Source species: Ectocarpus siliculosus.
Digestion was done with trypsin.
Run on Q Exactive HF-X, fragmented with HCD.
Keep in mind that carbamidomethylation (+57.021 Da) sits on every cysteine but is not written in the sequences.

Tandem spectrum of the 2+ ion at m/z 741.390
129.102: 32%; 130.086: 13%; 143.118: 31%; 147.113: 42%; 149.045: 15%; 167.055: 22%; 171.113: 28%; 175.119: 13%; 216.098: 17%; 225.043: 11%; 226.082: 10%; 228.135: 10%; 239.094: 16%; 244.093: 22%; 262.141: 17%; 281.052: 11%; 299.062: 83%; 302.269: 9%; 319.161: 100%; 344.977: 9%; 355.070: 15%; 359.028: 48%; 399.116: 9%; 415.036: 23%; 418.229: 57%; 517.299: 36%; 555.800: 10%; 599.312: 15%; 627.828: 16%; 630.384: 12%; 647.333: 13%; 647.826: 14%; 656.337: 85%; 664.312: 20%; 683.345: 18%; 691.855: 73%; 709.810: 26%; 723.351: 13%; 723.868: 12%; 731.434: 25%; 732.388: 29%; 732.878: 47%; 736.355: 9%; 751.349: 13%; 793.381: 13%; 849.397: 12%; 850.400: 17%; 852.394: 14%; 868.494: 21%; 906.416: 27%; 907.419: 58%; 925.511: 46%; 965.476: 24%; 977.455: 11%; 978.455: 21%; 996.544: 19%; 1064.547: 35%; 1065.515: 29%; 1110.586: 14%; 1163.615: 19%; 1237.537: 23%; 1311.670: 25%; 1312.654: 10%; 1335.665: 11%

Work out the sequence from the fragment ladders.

At charge 2+, a precursor m/z of 741.390 gives a neutral mass of 1480.765 Da.

Start at 19.018 (water plus a proton) and follow the y series from the C-terminus:
y1 147.113: +128.095 = K
y2 262.141: +115.028 = D
y3 319.161: +57.020 = G
y4 418.229: +99.068 = V
y5 517.299: +99.070 = V
y6 630.384: +113.085 = L/I
y7 731.434: +101.050 = T
y8 868.494: +137.060 = H
y9 925.511: +57.017 = G
y10 996.544: +71.033 = A
y11 1110.586: +114.042 = N
y? 1311.670: +201.084 = a mass that would fit N + S
Intact peptide (MH+) less the final y ion: 170.10 = a mass that would fit A + V, or G + L/I

b ions read from the N-terminal end; the starting point is a proton (1.007):
b2 171.113: +170.106 = a mass that would fit A + V, or G + L/I
b3 228.135: +57.022 = G
b? 751.349: +523.214 = a gap (residues unknown)
b? 852.394: +101.045 = T
b? 965.476: +113.082 = L/I
b? 1064.547: +99.071 = V
b? 1163.615: +99.068 = V
b? 1335.665: +172.050 = a mass that would fit D + G
From the last b ion to the whole peptide (MH+ - H2O): 128.10 = K

Between the cleavages of b 228.135 and y 1110.586, by the precursor mass: 144.06 = a mass that would fit G + S

Putting the steps together: <170.106>G<144.06>NAGHTLVVGDK. This is not a full sequence. L is written for L/I.

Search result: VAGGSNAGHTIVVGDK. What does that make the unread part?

Gap 170.106 -> VA (170.106)
Gap 144.06 -> GS (144.053)
Total: 1480.763 Da calculated, 1480.765 Da from the precursor.

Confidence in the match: firm, 99%
Interpreted peaks:
mz,ion
129.102,y1-H2O
130.086,y1-NH3
143.118,a2
147.113,y1
171.113,b2
228.135,b3
262.141,y2
319.161,y3
418.229,y4
517.299,y5
555.800,y11++
599.312,y12++
627.828,y13++
630.384,y6
647.333,y14-H2O++
647.826,y14-NH3++
656.337,y14++
683.345,y15-NH3++
691.855,y15++
723.351,a9
731.434,y7
732.388,precursor-H2O++
732.878,precursor-NH3++
751.349,b9
852.394,b10
868.494,y8
925.511,y9
965.476,b11
996.544,y10
1064.547,b12
1110.586,y11
1163.615,b13
1311.670,y14
1335.665,b15
Another precursor seems to contribute: NEGDSAGGGAGGGFGGGR (2+, m/z 740.32): y1 175.119, b2 244.093, y8 664.312, y11 849.397, y12 906.416, y13 977.455